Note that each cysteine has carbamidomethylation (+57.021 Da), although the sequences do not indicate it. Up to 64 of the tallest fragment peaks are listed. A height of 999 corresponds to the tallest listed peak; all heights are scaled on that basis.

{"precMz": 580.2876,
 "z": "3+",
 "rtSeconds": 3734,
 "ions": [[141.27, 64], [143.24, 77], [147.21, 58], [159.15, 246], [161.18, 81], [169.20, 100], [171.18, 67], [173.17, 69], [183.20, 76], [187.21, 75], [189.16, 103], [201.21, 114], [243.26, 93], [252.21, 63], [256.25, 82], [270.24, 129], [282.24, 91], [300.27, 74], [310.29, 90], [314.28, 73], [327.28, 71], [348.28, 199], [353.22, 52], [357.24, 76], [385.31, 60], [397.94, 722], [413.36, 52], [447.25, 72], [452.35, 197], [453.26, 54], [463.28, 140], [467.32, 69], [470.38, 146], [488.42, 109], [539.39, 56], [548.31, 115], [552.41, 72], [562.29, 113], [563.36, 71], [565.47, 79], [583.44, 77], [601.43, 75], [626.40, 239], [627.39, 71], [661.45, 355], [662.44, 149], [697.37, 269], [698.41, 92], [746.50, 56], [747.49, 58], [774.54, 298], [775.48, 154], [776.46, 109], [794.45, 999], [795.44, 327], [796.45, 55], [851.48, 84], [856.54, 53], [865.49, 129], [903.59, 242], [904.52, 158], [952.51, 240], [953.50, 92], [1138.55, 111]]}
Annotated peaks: y1 at 147.21, y4 at 348.28, y5 at 463.28, y6 at 626.40, y7 at 697.37, y8 at 794.45, y8++ at 397.94, y9 at 865.49, y10 at 952.51, y11 at 1138.55, b2 at 189.16, b5 at 488.42, b6 at 601.43, b2-H2O at 171.18, b3-H2O at 270.24, b4-H2O at 357.24, b5-H2O at 470.38, b6-H2O at 583.44, b8-H2O at 856.54, b11-H2O++ at 548.31, a2 at 161.18, W immonium at 159.15, y6 isotope at 627.39, y7 isotope at 698.41, y8 isotope at 795.44, y10 isotope at 953.50
Sequence: STVSLIWSAPAYDGGSK
Reliability: 0.90
Theoretical neutral mass: 1737.8574 Da | Error: -9.4 ppm | Share of listed intensity explained: 56% | Measured neutral mass: 1737.841 Da | Residues whose order the peaks leave open: S1-T2, V3-L5, G14-S16

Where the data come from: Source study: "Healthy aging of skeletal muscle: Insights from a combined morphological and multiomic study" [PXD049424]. The specimen is from Homo sapiens. Conditions of this sample: material: skeletal muscle biopsy; clinical group: healthy (no neuromuscular disorder); extract: whole tissue protein lysate, tryptic digest. Protease: trypsin. The mass spectrometer used was Orbitrap Fusion Lumos, with HCD as the fragmentation method. Fragment masses are of low resolution, good to about 0.5 m/z.